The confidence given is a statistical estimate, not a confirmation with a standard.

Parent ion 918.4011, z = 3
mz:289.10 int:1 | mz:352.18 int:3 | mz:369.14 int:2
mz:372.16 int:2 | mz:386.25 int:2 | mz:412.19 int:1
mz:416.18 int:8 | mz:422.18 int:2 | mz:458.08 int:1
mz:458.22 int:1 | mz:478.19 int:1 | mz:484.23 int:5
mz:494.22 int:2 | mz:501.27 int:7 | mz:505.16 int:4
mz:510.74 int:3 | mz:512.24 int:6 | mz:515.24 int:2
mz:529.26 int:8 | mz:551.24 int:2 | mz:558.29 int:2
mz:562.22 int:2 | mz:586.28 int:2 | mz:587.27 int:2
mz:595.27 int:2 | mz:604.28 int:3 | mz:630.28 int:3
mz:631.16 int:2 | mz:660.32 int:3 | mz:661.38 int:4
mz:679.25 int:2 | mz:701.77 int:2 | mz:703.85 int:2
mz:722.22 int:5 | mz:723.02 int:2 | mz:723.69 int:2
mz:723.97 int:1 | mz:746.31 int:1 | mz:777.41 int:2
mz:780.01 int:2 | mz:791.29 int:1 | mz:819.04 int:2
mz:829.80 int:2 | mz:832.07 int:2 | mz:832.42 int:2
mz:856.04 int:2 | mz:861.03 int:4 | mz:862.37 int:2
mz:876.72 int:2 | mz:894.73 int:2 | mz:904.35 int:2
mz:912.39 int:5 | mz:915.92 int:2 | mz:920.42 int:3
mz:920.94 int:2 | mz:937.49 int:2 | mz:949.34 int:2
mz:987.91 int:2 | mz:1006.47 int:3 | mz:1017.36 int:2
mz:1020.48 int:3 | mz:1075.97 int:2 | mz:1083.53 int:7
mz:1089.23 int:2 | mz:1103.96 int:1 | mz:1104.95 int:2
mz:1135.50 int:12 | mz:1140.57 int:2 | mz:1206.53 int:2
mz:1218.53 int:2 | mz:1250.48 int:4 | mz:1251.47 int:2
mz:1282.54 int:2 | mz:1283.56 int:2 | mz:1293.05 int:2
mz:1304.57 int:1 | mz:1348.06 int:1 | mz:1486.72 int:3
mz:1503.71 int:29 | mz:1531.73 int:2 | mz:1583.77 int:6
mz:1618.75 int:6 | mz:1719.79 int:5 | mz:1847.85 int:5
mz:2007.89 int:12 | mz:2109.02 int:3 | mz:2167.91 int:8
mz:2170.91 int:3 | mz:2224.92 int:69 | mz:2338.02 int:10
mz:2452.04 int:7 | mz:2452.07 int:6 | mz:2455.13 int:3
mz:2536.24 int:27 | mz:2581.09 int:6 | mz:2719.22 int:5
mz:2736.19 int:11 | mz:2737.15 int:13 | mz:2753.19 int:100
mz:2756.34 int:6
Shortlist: {"ATENLGC[Carbamidomethyl]C[Carbamidomethyl]QTDPSLADEDDKKEEK": 0.99}
Formula: C109H177N31O48S2 | Monoisotopic mass: 2752.1804 Da | Mass error: +0.4 ppm | Cleavages seen: 16 of 23 | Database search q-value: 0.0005 | Source protein: PWWP domain-containing DNA repair factor 3B (Pwwp3b, Q4VA55) | Location: 180-203 | Taxon: Mus musculus | Residues the ladder does not order: A1-T2, E17-D19, K20-K24
Annotation:
| m/z | ion |
|---|---|
| 661.38 | y5 |
| 1020.48 | y8 |
| 510.74 | y8^2 |
| 1135.50 | y9 |
| 1206.53 | y10 |
| 660.32 | y11^2 |
| 703.85 | y12^2 |
| 1503.71 | y13 |
| 1618.75 | y14 |
| 1719.79 | y15 |
| 1847.85 | y16 |
| 2007.89 | y17 |
| 2167.91 | y18 |
| 2224.92 | y19 |
| 2338.02 | y20 |
| 2452.07 | y21 |
| 2581.09 | y22 |
| 416.18 | b4 |
| 529.26 | b5 |
| 586.28 | b6 |
| 746.31 | b7 |
| 1250.48 | b11 |
| 595.27 | y10-NH3^2 |
| 1486.72 | y13-NH3 |
| 915.92 | y16-NH3^2 |
| 1103.96 | y19-H2O^2 |
| 1282.54 | y22-NH3^2 |
| 512.24 | b5-NH3 |
| 1017.36 | b9-NH3 |
| 501.27 | a5 |
| 558.29 | a6 |
| 912.39 | precursor-H2O^3 |
| 2753.19 | precursor |
| 458.22 | internal TENL |

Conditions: The material is from Mus musculus. Conditions of this sample: material: sperm from caudal epididymis; time: 8 weeks old; multiplexed genotypes: Tmem232 knockout and wild type. The digesting enzyme was trypsin. What were the spectra measured on? timsTOF Pro. Fragment peaks have been charge-reduced to 1+ wherever their charge could be determined.